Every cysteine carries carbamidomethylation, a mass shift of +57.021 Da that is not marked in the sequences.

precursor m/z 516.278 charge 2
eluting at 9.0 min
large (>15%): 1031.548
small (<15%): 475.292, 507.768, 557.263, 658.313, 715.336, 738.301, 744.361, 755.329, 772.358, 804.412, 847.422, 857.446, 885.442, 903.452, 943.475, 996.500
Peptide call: ARAEETGGLK (99%)
Molecular formula: C42H74N14O16; Explained intensity: 96%; Protein: DNA recombination protein RmuC homolog (CCNA_00272, A0A0H3C465)
Assignments: {"475.292": "y5+", "507.768": "precursor-NH3++", "557.263": "b5+", "658.313": "b6+", "715.336": "b7+", "744.361": "a8+", "755.329": "b8-NH3+", "772.358": "b8+", "804.412": "y8+", "857.446": "a9+", "885.442": "b9+", "943.475": "y9-NH3+", "1031.548": "precursor+"}

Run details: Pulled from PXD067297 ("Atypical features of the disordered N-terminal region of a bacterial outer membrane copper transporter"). Derived from Caulobacter vibrioides NA1000. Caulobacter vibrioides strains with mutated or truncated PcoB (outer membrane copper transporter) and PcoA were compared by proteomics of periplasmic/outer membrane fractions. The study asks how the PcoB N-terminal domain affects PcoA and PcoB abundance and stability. Conditions of this sample: strain: NA1000; medium: PYE. Digest: trypsin. Run on timsTOF Pro.